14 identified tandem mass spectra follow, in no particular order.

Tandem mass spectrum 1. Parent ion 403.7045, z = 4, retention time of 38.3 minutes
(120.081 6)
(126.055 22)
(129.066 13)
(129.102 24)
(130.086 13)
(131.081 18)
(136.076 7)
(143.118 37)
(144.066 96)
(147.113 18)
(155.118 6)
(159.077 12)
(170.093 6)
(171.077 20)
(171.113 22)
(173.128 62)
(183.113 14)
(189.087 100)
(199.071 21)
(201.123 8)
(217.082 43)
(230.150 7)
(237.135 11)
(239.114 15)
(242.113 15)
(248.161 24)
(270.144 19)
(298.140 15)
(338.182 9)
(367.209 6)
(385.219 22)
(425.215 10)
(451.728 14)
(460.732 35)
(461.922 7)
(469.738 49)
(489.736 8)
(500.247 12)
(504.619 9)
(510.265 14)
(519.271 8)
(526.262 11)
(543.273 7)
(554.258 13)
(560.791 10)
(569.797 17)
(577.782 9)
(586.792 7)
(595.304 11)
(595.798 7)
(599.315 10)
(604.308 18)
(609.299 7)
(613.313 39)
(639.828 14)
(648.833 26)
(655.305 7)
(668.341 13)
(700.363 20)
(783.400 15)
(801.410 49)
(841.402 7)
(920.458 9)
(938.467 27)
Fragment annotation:
- y1, 147.113
- y2, 248.161
- y3, 385.219
- y4, 500.247
- y5, 599.315
- y6, 700.363
- y7, 801.410
- y8, 938.467
- y8++, 469.738
- y9++, 519.271
- y10++, 569.797
- y11++, 613.313
- y12++, 648.833
- b2, 217.082
- y1-H2O, 129.102
- y1-NH3, 130.086
- y2-H2O, 230.150
- y3-H2O, 367.209
- y4-NH3++, 242.113
- y7-H2O, 783.400
- y8-H2O, 920.458
- y8-H2O++, 460.732
- y9-H2O++, 510.265
- y10-H2O++, 560.791
- y11-H2O++, 604.308
- y12-H2O++, 639.828
- b2-H2O, 199.071
- b3-H2O, 298.140
- a2, 189.087
- int(AS-CO), 131.081
- int(VA-CO), 143.118
- int(AS), 159.077
- int(VA), 171.113
- int(TV-CO), 173.128
- int(TV-H2O), 183.113
- int(TV), 201.123
- int(VH), 237.135
- int(HT), 239.114
- int(TVH), 338.182
- int(STVH), 425.215
Suggested sequence: DTVASTVHTTVDHTK (confidence 0.99)
Formula: C67H110N20O26
Error: -0.7 ppm
Bond coverage: 13 of 14
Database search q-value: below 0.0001

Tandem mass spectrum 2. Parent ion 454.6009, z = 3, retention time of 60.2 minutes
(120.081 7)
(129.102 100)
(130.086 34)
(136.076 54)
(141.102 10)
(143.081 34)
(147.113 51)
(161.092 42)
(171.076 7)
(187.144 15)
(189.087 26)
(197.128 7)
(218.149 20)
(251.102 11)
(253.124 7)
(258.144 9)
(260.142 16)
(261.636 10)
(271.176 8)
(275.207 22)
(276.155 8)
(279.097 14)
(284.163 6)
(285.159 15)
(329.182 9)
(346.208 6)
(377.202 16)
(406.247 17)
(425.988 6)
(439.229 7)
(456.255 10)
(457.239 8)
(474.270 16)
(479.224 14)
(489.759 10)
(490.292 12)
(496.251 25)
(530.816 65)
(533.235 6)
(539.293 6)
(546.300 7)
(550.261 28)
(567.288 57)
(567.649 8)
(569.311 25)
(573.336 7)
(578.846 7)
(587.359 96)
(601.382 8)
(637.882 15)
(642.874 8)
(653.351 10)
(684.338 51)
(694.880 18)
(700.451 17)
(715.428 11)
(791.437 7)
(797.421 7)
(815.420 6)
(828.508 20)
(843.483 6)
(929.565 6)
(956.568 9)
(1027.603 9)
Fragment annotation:
- y1, 147.113
- y2, 218.149
- y3, 346.208
- y4, 474.270
- y5, 573.336
- y7, 791.437
- y9++, 530.816
- y10++, 587.359
- y11++, 637.882
- b2, 189.087
- y1-H2O, 129.102
- y1-NH3, 130.086
- y3-NH3, 329.182
- y4-H2O, 456.255
- y4-NH3, 457.239
- y10-NH3++, 578.846
- b2-H2O, 171.076
- b3-H2O, 284.163
- a2, 161.092
- F immonium, 120.081
Suggested sequence: STIIRFAVQQAK (confidence 0.99)
Formula: C61H104N18O17
Error: -1.3 ppm
Bond coverage: 9 of 11
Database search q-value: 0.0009

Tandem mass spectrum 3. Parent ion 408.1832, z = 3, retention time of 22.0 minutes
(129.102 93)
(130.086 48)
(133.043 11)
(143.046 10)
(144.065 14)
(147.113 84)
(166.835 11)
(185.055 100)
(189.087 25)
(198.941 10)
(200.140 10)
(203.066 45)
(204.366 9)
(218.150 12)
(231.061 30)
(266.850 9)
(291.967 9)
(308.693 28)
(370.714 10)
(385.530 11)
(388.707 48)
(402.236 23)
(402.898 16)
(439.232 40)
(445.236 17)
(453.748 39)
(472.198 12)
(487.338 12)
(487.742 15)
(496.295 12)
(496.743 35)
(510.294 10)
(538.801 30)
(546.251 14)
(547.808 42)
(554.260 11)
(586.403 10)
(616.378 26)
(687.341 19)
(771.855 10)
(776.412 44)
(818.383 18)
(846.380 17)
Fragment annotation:
- y1, 147.113
- y2, 218.150
- y4, 487.338
- y5, 616.378
- y5++, 308.693
- y6, 776.412
- y6++, 388.707
- y7++, 439.232
- y8++, 496.743
- y9++, 554.260
- b2, 231.061
- y1-H2O, 129.102
- y1-NH3, 130.086
- y2-H2O, 200.140
- y8-H2O++, 487.742
- a2, 203.066
- C(cam) immonium, 133.043
Suggested sequence: DDDTC(cam)ERLAK (confidence 0.99)
Formula: C47H79N15O21S
Error: -1.5 ppm
Bond coverage: 8 of 9
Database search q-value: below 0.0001

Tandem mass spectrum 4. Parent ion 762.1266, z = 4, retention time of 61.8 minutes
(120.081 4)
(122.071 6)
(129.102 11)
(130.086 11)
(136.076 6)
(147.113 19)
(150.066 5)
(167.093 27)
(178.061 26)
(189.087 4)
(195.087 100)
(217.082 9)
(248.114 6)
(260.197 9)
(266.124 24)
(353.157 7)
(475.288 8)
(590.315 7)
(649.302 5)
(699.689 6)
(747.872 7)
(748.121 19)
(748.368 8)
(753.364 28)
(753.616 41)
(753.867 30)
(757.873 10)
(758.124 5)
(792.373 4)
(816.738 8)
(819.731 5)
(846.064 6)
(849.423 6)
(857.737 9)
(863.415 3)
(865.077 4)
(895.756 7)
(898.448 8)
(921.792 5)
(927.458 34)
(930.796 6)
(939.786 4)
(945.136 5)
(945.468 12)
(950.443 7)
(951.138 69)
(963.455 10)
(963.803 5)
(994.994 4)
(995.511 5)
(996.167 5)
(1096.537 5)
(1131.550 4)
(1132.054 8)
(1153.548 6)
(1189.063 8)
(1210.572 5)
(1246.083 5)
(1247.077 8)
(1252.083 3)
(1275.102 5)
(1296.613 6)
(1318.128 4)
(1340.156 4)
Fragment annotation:
- y1, 147.113
- y2, 260.197
- y4, 475.288
- y5, 590.315
- y7, 792.373
- y8, 863.415
- y9, 950.443
- y24+++, 849.423
- y25+++, 898.448
- y26+++, 927.458
- y27+++, 951.138
- y28++++, 747.872
- b2, 195.087
- b3, 266.124
- b4, 353.157
- b25+++, 857.737
- b26+++, 895.756
- y1-H2O, 129.102
- y1-NH3, 130.086
- b3-H2O, 248.114
- a2, 167.093
- prec-NH3++++, 757.873
- F immonium, 120.081
- y28++++ isotope, 748.121
- y28++++ 2nd isotope, 748.368
- prec-NH3++++ isotope, 758.124
Suggested sequence: GHASFVNSC(cam)SGARRGPELLVSASDDNTIK (confidence 0.90)
Formula: C126H205N41O45S
Error: +1.3 ppm
Bond coverage: 13 of 28
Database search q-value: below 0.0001

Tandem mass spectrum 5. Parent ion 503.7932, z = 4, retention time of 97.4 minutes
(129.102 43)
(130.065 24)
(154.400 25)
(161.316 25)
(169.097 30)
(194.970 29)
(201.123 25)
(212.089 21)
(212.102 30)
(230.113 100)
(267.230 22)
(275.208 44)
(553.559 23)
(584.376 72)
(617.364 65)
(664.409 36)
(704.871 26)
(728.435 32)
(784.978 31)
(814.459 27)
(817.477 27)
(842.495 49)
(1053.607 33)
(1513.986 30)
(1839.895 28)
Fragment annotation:
- y2, 275.208
- y5, 617.364
- y7, 817.477
- y11++, 664.409
- y12++, 728.435
- y13++, 784.978
- y14++, 842.495
- b2, 230.113
- y1-H2O, 129.102
- b2-H2O, 212.102
- int(LS), 201.123
Suggested sequence: TQVDLQQRILSILNDKK (confidence 0.99)
Formula: C87H154N26O28
Error: +0.5 ppm
Bond coverage: 8 of 16
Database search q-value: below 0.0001

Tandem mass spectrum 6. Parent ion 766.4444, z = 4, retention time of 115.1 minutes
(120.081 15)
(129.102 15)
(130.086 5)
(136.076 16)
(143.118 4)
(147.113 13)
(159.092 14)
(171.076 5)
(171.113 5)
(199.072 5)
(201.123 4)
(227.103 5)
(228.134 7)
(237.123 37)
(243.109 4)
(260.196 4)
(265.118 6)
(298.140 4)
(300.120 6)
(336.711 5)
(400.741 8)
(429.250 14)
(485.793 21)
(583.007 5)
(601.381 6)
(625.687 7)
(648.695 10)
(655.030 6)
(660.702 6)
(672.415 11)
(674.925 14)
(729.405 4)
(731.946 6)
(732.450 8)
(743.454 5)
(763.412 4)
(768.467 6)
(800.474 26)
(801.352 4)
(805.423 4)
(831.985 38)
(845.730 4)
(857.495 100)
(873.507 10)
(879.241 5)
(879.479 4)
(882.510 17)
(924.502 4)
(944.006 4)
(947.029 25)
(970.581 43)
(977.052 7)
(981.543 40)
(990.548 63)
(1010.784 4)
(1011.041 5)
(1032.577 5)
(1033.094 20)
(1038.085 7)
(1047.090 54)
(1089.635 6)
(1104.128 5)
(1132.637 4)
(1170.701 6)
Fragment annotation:
- y1, 147.113
- y5, 601.381
- y6, 672.415
- y6++, 336.711
- y7, 743.454
- y8, 800.474
- y8++, 400.741
- y9, 857.495
- y9++, 429.250
- y10, 970.581
- y10++, 485.793
- y12, 1170.701
- b12++, 674.925
- b13++, 731.946
- b15++, 831.985
- b16++, 882.510
- b17++, 947.029
- b18++, 990.548
- b18+++, 660.702
- b19++, 1047.090
- y1-H2O, 129.102
- y1-NH3, 130.086
- y2-NH3, 201.123
- b16-H2O++, 873.507
- b18-H2O++, 981.543
- b19-H2O++, 1038.085
- int(AV-CO), 143.118
- int(AV), 171.113
- int(VQ), 228.134
- b13++ isotope, 732.450
Suggested sequence: ERLIVQAVGRILNAETESIIGGAANIRAK (confidence 0.90)
Formula: C132H232N42O41
Error: +4.1 ppm
Bond coverage: 13 of 28
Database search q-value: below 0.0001

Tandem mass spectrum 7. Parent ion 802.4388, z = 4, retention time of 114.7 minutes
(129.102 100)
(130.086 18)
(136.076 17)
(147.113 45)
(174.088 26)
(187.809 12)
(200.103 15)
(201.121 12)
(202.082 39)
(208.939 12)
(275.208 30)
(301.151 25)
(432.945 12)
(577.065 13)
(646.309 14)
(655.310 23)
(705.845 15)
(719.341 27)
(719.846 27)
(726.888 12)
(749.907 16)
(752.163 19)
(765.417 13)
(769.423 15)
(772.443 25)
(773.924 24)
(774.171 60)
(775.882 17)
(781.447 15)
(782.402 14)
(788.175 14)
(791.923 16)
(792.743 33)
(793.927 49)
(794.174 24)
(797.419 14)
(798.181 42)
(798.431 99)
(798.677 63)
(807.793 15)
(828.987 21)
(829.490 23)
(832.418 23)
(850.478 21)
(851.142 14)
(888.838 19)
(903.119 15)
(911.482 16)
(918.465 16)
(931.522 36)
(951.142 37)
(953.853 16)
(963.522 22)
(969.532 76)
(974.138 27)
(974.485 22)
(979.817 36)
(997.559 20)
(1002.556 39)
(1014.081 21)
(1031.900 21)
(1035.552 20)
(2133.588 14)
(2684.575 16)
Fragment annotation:
- y1, 147.113
- y2, 275.208
- y13++, 772.443
- y14++, 828.987
- y17++, 1014.081
- y20+++, 807.793
- y21+++, 850.478
- y24+++, 969.532
- y25+++, 1002.556
- y25++++, 752.163
- y26++++, 773.924
- b2, 202.082
- b3, 301.151
- b11++, 655.310
- b12++, 719.341
- b13++, 775.882
- b14++, 832.418
- y1-H2O, 129.102
- y1-NH3, 130.086
- b11-H2O++, 646.309
- a2, 174.088
- prec-NH3++++, 798.181
- b12++ isotope, 719.846
- y26++++ isotope, 774.171
- prec-NH3++++ isotope, 798.431
- prec-NH3++++ 2nd isotope, 798.677
- y14++ isotope, 829.490
Suggested sequence: NSVDEIQRHTEQLLSEIQTLRELAQKK (confidence 0.90)
Formula: C136H232N42O47
Error: +6.4 ppm
Bond coverage: 12 of 26
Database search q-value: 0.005

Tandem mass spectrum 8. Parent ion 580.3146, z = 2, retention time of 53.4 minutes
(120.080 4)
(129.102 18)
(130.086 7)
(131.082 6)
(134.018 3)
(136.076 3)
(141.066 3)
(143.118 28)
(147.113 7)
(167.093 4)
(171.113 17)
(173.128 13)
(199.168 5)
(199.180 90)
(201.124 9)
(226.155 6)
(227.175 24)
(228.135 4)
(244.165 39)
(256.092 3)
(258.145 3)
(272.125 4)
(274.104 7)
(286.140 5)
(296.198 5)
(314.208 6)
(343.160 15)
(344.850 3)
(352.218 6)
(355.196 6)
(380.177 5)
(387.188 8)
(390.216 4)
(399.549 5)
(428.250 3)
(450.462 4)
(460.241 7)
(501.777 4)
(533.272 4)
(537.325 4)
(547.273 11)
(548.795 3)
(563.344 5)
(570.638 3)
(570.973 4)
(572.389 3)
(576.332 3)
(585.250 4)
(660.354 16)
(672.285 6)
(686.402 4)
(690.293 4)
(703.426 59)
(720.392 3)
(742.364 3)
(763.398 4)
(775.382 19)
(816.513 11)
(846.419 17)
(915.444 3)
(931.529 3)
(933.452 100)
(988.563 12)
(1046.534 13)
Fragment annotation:
- y1, 147.113
- y2, 244.165
- y4, 460.241
- y5, 547.273
- y6, 660.354
- y7, 775.382
- y8, 846.419
- y9, 933.452
- y10, 1046.534
- b2, 227.175
- b3, 314.208
- y1-H2O, 129.102
- y1-NH3, 130.086
- y2-H2O, 226.155
- y3-H2O, 355.196
- y9-H2O, 915.444
- b3-H2O, 296.198
- a2, 199.180
- int(LS-CO), 173.128
- int(LS), 201.124
- int(SAD-H2O), 256.092
- int(SAD), 274.104
- int(LSAD), 387.188
Suggested sequence: LLSADLSSEPK (confidence 0.99)
Formula: C50H86N12O19
Error: +1.2 ppm
Bond coverage: 9 of 10
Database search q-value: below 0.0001

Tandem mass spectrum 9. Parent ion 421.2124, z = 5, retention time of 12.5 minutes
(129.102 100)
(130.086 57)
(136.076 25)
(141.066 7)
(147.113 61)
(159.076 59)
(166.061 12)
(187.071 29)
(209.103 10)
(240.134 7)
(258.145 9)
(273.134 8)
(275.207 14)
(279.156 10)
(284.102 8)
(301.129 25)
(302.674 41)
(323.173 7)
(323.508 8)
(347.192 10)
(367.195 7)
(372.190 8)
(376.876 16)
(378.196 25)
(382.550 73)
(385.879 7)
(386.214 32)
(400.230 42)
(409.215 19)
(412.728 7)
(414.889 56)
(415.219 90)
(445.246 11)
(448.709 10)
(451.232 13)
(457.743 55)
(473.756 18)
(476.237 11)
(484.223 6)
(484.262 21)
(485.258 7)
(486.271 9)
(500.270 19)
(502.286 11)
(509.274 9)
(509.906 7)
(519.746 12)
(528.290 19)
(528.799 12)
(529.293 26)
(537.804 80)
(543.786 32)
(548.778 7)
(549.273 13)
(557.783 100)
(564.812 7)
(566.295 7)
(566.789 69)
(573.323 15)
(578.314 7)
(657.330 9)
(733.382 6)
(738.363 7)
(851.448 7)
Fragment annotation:
- y1, 147.113
- y2, 275.207
- y6++, 372.190
- y8++, 476.237
- b2, 301.129
- b8++, 448.709
- b9++, 484.223
- b10++, 519.746
- y1-H2O, 129.102
- y1-NH3, 130.086
- a2, 273.134
- Y immonium, 136.076
Suggested sequence: YHHGRSSAAALHAHTDDKK (confidence 0.90)
Formula: C89H136N32O28
Error: +2.6 ppm
Bond coverage: 8 of 18
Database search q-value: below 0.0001

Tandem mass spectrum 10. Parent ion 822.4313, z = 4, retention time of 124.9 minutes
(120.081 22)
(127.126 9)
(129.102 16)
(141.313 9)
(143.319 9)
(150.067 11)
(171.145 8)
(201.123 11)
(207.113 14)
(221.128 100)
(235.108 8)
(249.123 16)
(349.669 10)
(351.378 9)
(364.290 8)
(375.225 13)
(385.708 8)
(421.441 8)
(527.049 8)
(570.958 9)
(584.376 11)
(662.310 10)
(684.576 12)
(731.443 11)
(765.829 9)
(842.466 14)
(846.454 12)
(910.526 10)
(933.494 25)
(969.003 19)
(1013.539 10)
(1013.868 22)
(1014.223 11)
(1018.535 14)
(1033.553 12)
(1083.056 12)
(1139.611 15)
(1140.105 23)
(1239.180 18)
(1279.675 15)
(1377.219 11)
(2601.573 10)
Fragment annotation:
- y3, 375.225
- y8, 846.454
- y17++, 933.494
- y18++, 969.003
- y19++, 1018.535
- y20++, 1083.056
- y21++, 1139.611
- y28+++, 1013.539
- b2, 249.123
- y1-H2O, 129.102
- a2, 221.128
- int(FS-CO), 207.113
- int(FS), 235.108
- F immonium, 120.081
- y28+++ isotope, 1013.868
- y21++ isotope, 1140.105
Suggested sequence: TFSAQFEVVLEVAHRVDQEGVVAVDSVVEK (confidence 0.90)
Formula: C146H232N38O48
Error: +2.4 ppm
Bond coverage: 8 of 29
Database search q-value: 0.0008

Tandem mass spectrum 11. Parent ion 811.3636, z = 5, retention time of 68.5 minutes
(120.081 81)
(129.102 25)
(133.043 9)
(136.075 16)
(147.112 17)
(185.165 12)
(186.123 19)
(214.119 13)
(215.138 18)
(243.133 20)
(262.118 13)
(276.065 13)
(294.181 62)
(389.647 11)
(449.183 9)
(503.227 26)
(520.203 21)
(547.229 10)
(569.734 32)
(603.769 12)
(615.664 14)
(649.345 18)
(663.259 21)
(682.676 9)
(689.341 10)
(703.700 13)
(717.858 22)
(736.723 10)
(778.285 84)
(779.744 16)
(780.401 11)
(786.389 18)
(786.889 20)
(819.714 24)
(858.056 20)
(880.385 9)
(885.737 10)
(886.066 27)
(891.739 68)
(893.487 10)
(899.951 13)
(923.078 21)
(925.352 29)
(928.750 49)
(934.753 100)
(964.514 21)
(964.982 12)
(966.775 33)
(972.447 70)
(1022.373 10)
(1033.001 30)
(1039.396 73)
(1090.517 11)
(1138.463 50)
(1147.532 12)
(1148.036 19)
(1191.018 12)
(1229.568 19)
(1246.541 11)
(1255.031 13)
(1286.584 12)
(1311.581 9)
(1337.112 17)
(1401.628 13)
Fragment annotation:
- y1, 147.112
- y2, 294.181
- y6, 780.401
- y7, 893.487
- y8, 964.514
- y12++, 717.858
- y13++, 786.389
- y15++, 899.951
- y17++, 1033.001
- y18++, 1090.517
- y19++, 1147.532
- y20+++, 819.714
- y21++, 1286.584
- y21+++, 858.056
- y22++, 1337.112
- y22+++, 891.739
- y23++, 1401.628
- y23+++, 934.753
- y24+++, 972.447
- b4, 503.227
- b5, 663.259
- b6, 778.285
- b6++, 389.647
- b7, 925.352
- b8, 1039.396
- b8++, 520.203
- b9, 1138.463
- b9++, 569.734
- y1-H2O, 129.102
- b8-NH3, 1022.373
- int(NV-CO), 186.123
- int(NV), 214.119
- int(IE-CO), 215.138
- int(IE), 243.133
- int(FN), 262.118
- int(C(cam)D), 276.065
- F immonium, 120.081
- C(cam) immonium, 133.043
- Y immonium, 136.075
- y13++ isotope, 786.889
- y19++ isotope, 1148.036
Suggested sequence: KC(cam)DVC(cam)DFNVIETDYNDHENLHNNNQAIQRSDFK (confidence 0.99)
Formula: C169H254N52O61S2
Error: +0.1 ppm
Bond coverage: 21 of 32
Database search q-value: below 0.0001

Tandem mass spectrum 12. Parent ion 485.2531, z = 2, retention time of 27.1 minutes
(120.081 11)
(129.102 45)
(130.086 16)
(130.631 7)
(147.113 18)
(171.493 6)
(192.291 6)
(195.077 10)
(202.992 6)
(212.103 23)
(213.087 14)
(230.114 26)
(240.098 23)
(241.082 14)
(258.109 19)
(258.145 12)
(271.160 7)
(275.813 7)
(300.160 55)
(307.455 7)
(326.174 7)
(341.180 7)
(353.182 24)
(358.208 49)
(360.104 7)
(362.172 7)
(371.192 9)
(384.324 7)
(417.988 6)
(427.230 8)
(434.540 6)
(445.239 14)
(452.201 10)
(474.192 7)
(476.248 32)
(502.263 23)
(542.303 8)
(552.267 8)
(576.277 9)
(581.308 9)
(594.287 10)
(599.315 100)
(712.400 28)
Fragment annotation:
- y1, 147.113
- y3, 358.208
- y4, 445.239
- y5, 502.263
- y6, 599.315
- y6++, 300.160
- y7, 712.400
- b2, 258.109
- b3, 371.192
- y1-H2O, 129.102
- y1-NH3, 130.086
- y3-NH3, 341.180
- y4-H2O, 427.230
- y6-H2O, 581.308
- b2-H2O, 240.098
- b2-NH3, 241.082
- b3-H2O, 353.182
- b6-H2O, 594.287
- a2, 230.114
- prec-H2O++, 476.248
- int(PN), 212.103
Suggested sequence: QELPGSPNK (confidence 0.99)
Formula: C41H68N12O15
Error: -1.1 ppm
Bond coverage: 6 of 8
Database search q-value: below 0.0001

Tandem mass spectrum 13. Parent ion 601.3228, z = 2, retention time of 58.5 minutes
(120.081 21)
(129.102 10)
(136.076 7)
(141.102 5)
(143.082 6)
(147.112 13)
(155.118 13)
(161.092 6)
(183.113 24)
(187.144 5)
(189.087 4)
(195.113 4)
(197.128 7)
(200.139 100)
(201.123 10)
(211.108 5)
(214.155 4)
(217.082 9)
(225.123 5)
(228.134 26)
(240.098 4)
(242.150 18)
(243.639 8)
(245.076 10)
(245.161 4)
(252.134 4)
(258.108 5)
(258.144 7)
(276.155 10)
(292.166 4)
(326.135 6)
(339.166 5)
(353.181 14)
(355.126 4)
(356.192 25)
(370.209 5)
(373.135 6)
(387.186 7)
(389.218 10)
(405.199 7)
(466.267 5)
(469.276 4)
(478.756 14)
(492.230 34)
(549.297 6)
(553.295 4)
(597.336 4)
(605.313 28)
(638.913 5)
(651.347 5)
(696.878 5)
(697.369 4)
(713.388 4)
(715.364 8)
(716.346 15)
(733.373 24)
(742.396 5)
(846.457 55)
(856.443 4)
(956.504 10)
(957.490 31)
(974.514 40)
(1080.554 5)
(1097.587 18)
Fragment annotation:
- y1, 147.112
- y2, 276.155
- y3, 405.199
- y4, 492.230
- y5, 605.313
- y6, 733.373
- y7, 846.457
- y8, 974.514
- b2, 228.134
- b3, 356.192
- b4, 469.276
- b5, 597.336
- y1-H2O, 129.102
- y2-H2O, 258.144
- y3-H2O, 387.186
- y6-H2O, 715.364
- y6-NH3, 716.346
- y8-H2O, 956.504
- y8-NH3, 957.490
- y8-H2O++, 478.756
- b2-NH3, 211.108
- b3-NH3, 339.166
- a2, 200.139
- int(LS-H2O), 183.113
- int(SE-CO), 189.087
- int(LS), 201.123
- int(LQ-CO), 214.155
- int(SE), 217.082
- int(LQ), 242.150
- int(QLQ), 370.209
Suggested sequence: NLQLQLSEEK (confidence 0.99)
Formula: C51H88N14O19
Error: -3.3 ppm
Bond coverage: 8 of 9
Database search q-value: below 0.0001

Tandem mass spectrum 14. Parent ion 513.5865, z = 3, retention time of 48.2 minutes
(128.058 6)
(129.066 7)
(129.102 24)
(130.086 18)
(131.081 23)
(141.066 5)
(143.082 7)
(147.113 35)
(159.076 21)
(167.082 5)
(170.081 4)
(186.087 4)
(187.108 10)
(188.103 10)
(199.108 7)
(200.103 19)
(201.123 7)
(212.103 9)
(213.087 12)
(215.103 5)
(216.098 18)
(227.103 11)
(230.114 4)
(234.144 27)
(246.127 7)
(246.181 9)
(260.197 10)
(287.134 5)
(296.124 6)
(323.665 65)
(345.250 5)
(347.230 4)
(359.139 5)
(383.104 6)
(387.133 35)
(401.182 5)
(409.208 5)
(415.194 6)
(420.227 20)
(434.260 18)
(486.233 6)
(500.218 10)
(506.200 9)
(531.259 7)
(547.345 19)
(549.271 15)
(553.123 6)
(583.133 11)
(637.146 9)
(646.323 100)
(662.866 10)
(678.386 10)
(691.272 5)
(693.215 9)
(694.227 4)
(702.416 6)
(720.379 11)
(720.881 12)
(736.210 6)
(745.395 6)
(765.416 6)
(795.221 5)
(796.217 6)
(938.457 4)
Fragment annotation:
- y1, 147.113
- y2, 234.144
- y3, 347.230
- y4, 434.260
- y5, 547.345
- y6, 678.386
- y7, 765.416
- b2, 216.098
- b3, 287.134
- b4, 415.194
- b5, 486.233
- y1-H2O, 129.102
- y1-NH3, 130.086
- a2, 188.103
Suggested sequence: NTAQASSNSMISISK (confidence 0.99)
Formula: C61H107N19O25S
Error: -1.9 ppm
Bond coverage: 11 of 14
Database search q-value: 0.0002

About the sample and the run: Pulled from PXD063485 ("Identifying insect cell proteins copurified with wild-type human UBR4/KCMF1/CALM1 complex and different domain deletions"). The material is from Trichoplusia ni. Proteins were subjected to digestion with trypsin. Acquired on Orbitrap Exploris 480 with HCD.